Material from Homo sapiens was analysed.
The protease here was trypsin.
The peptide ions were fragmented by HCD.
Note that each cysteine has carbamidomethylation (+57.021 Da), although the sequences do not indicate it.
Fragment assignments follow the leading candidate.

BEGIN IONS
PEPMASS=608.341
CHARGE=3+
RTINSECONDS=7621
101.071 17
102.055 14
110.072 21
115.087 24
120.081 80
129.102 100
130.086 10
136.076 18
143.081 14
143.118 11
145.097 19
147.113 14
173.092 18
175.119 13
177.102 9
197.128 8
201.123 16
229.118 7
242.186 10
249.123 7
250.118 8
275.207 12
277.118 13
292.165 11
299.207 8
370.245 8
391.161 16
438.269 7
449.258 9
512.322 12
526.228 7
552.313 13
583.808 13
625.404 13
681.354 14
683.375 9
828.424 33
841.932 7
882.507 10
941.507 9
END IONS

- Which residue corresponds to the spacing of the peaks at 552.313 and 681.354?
  A residue mass of 129.043, that of glutamate (E), matches the observed gap of 129.041.

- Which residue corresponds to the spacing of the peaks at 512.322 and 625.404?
  The match is leucine or isoleucine (L/I): gap 113.082, residue mass 113.084.

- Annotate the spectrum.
  imm Q: 101.07
imm E: 102.06
a2: 115.09
imm F: 120.08
y1-H2O: 129.10
y1-NH3: 130.09
imm Y: 136.08
b2: 143.08
y1: 147.11
internal LK: 242.19
internal FE-CO: 249.12
y2: 275.21
internal FE: 277.12
internal YK: 292.17
internal LKQ: 370.25
internal FEN: 391.16
y3: 438.27
b5: 512.32
y4: 552.31
b6: 625.40
y5: 681.35
y6: 828.42
b8: 882.51
y7: 941.51

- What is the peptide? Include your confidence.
  AALKQLQEIFENYKK
Confidence: 99%